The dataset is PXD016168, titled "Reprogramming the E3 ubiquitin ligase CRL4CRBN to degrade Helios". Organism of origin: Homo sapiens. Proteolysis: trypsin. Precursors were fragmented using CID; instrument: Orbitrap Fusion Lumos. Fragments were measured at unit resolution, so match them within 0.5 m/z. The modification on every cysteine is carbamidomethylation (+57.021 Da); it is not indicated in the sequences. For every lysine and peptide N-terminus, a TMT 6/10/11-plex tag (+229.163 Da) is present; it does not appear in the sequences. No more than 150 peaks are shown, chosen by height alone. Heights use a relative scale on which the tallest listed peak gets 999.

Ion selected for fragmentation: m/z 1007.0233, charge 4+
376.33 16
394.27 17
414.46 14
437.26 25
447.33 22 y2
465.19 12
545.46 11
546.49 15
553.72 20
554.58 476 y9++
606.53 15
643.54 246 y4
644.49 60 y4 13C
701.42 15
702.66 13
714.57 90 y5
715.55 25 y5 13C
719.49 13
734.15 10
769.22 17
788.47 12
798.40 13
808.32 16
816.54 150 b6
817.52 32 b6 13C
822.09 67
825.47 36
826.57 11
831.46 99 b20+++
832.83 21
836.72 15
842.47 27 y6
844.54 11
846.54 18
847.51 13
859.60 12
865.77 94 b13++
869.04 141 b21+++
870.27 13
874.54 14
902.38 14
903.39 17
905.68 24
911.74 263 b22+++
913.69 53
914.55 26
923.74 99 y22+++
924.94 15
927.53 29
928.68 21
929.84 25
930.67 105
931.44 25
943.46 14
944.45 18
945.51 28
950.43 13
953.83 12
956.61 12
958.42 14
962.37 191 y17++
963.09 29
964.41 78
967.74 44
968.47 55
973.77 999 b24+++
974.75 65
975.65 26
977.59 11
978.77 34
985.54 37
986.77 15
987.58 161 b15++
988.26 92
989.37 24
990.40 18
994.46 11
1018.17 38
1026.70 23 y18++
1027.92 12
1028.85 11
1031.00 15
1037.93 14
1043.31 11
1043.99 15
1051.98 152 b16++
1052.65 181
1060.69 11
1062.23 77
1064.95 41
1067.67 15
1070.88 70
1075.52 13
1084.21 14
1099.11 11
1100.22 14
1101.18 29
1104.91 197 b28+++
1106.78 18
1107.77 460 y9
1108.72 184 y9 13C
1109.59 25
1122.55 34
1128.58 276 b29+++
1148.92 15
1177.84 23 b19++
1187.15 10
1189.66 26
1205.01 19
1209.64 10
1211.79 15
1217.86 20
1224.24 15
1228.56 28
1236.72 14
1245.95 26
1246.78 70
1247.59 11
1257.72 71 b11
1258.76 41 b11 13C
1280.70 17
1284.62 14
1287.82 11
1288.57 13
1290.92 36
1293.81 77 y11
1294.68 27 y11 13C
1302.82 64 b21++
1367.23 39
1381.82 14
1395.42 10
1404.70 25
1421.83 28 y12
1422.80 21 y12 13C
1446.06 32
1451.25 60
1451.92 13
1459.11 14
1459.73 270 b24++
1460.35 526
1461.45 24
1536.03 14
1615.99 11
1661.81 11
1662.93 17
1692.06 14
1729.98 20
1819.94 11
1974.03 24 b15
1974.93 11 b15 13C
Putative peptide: LASAEDSAPADKDEDEPPGHLQGEPPAQAPVAK [firm]
Modified residues: only the fixed ones | Chemical formula: C166[13C]12H281N42[15N]3O60 | Calculated mass: 4024.0634 Da | Matched intensity: 60% | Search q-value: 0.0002 | Protein: Coiled-coil and C2 domain-containing protein 1B (CC2D1B, Q5T0F9) | Location: 472-504 | Observed mass: 4024.064 Da | Residues the ladder does not order: L1-D6, S7-D11, K12-D13, E14-D15, P17-G19, G23-E24, P25-A27, P30-V31, A32-K33